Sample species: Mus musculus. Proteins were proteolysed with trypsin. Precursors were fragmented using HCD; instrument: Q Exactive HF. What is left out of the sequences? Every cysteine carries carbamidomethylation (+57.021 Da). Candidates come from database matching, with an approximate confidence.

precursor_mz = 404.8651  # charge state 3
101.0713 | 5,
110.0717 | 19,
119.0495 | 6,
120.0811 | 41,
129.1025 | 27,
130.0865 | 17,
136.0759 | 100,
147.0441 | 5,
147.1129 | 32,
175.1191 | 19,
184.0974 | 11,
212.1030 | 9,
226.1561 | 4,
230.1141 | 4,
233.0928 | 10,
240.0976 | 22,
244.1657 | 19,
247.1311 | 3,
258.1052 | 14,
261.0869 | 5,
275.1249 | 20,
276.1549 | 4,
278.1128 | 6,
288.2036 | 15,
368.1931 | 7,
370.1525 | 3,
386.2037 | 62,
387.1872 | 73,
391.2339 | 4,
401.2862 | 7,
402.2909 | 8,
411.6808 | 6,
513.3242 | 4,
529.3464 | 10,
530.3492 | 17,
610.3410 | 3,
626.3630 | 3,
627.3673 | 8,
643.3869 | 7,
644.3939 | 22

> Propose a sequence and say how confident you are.
HHFGK[Succinyl]DFPK, 0.90

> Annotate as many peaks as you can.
[(147.1129, "y1"), (244.1657, "y2"), (391.2339, "y3"), (275.1249, "b2"), (411.6808, "b6++"), (129.1025, "y1-H2O"), (130.0865, "y1-NH3"), (226.1561, "y2-H2O"), (247.1311, "a2"), (110.0717, "imm. H"), (120.0811, "imm. F")]